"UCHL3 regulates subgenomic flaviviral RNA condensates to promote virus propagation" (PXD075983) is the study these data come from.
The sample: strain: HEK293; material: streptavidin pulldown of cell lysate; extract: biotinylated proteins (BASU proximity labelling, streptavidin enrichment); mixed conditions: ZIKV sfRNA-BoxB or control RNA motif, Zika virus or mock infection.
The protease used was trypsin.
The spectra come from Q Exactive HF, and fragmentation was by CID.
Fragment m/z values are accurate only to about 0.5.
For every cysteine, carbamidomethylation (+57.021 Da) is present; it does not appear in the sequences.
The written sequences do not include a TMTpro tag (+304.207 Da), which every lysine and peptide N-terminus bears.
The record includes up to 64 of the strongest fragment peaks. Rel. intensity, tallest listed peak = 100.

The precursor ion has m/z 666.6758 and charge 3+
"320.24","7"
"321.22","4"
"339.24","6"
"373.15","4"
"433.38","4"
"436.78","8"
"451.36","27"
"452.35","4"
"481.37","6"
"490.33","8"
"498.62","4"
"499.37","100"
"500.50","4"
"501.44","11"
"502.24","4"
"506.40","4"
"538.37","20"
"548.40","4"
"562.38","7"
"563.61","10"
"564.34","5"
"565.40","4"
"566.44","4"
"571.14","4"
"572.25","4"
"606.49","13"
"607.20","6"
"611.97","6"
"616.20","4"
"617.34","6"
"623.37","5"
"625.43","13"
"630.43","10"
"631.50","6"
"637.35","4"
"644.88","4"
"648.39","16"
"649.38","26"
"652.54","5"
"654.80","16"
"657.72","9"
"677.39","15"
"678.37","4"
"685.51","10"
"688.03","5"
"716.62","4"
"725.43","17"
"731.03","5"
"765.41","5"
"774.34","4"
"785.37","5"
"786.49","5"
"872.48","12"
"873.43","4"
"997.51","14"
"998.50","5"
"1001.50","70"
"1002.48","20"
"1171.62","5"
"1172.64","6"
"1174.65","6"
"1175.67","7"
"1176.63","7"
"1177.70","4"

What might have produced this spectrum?
1) SGIYFEPDCSSK	firm

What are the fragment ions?
y(6) 2+ 499.37 | b(6) 1001.50 | y(1) 451.36 | y(2) 538.37 | b(6) 13C 1002.48 | b(4) 725.43 | y(6) 997.51 | y(3) 625.43 | b(5) 872.48 | b(6) 2+ 501.44 | y(7) 2+ 563.61 | y(6)-H2O 2+ 490.33 | b(3) 562.38 | b(11)-H2O 2+ 765.41 | b(10) 2+ 731.03 | y(6) 13C 998.50 | y(4) 785.37 | y(1) 13C 452.35 | b(11) 2+ 774.34 | b(5) 13C 873.43 | y(8) 2+ 637.35

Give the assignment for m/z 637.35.
The annotation at m/z 637.35 is y(8) 2+, which stands for the last 8 residues (FEPDCSSK), charge 2+.

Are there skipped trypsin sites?
Zero missed sites.